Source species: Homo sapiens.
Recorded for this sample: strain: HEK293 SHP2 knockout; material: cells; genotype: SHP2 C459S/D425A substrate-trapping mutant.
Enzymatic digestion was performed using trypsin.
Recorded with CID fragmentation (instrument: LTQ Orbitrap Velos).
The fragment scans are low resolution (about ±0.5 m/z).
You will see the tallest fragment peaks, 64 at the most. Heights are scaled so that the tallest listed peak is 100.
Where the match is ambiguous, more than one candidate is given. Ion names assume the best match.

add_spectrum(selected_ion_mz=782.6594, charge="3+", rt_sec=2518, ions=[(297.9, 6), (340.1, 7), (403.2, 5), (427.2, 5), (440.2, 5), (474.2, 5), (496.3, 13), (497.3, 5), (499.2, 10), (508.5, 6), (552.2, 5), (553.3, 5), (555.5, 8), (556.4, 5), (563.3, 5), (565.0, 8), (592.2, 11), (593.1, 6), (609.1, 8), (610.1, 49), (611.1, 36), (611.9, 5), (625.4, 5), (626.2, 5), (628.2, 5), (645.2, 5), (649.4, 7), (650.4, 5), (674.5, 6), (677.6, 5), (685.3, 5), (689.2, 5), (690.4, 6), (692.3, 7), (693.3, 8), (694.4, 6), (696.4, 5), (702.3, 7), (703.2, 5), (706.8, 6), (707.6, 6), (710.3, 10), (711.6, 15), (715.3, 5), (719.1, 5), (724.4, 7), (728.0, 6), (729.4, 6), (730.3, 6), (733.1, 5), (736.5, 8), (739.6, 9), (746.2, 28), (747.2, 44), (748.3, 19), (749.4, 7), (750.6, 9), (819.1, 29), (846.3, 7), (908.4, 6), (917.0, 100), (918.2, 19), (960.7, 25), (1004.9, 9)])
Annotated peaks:
747.2,y5
846.3,y6 +V
819.1,y14++
917.0,y16++ +PV
960.7,y17++ +S
340.1,b3 +[-17.0265]-QID
427.2,b4 +S
710.3,b7 +SPV
1004.9,b19++
692.3,b7-H2O
693.3,b7-NH3
748.3,y5 M+1
Candidate: [-17.0265]-QIDSSPVGGETDETTVS[+79.9663]QNYR
Confidence: likely, 65%
Other candidates: [-17.0265]-QIDSSPVGGETDETTVSQNY[+79.9663]R (long shot, 25%)
The fragments leave the site open.
Protein: Protein transport protein Sec16A (SEC16A, O15027); Location: 565-585; Observed mass: 2344.956 Da